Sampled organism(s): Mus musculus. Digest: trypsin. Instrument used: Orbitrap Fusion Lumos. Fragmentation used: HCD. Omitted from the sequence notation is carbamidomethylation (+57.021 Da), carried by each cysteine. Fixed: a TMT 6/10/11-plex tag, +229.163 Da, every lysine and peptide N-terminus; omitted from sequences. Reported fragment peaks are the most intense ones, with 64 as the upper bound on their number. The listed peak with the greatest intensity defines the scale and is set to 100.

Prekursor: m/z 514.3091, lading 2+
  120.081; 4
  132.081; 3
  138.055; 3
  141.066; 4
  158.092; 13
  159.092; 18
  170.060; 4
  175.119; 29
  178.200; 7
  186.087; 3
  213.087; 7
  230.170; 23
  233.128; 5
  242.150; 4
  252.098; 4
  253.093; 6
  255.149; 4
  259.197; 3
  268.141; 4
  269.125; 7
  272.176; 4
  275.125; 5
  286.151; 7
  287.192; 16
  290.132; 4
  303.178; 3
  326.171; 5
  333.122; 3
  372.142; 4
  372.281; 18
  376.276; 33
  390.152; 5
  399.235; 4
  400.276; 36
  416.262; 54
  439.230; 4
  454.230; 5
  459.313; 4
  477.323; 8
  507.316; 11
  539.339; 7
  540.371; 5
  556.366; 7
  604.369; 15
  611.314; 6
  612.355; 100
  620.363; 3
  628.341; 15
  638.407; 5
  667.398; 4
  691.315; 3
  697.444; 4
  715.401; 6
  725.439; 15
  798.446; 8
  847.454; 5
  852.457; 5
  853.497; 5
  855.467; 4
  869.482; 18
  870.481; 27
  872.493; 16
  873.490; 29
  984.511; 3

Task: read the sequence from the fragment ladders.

The precursor appears at m/z 514.3091 with charge 2+; its neutral mass is 1026.604 Da.

With water plus a proton (19.018) as the starting point, the y ladder from the C-terminus reads:
y1 175.119: +156.101 = R
y2 303.178: +128.059 = Q
y3 416.262: +113.084 = L/I
y5 628.341: +212.079 = a gap (could be D + P, in either order)
Gap between the last y ion and the whole peptide (MH+): 399.27 = a gap (could be A + V, or G + L/I, after taking off the terminal +229.16, in either order)

Reading from the N-terminal end, the b series starts at a proton (1.007):
b1 287.192: +286.185 = G with the terminal +229.16
b2 400.276: +113.084 = L/I
b4 612.355: +212.079 = a gap (could be D + P, in either order)
b5 725.439: +113.084 = L/I
b6 853.497: +128.058 = Q
Spacing between the final b ion and MH+ minus water: 156.10 = R

Partial sequence: GL<gap 212.079>LQR. L stands for leucine or isoleucine, which have the same mass.

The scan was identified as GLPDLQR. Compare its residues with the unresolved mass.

212.079: PD, 212.080 by calculation
Total: 1026.602 Da calculated, 1026.604 Da from the precursor.

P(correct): 95%
Fragment annotation: 158.092 y1-NH3 | 175.119 y1 | 213.087 internal-PD | 230.170 whole tag | 242.150 internal-LQ | 259.197 a1 | 286.151 y2-NH3 | 287.192 b1 | 303.178 y2 | 326.171 internal-LPD | 372.281 a2 | 399.235 y3-NH3 | 400.276 b2 | 416.262 y3 | 454.230 internal-PDLQ | 611.314 y5-NH3 | 612.355 b4 | 628.341 y5 | 697.444 a5 | 725.439 b5 | 853.497 b6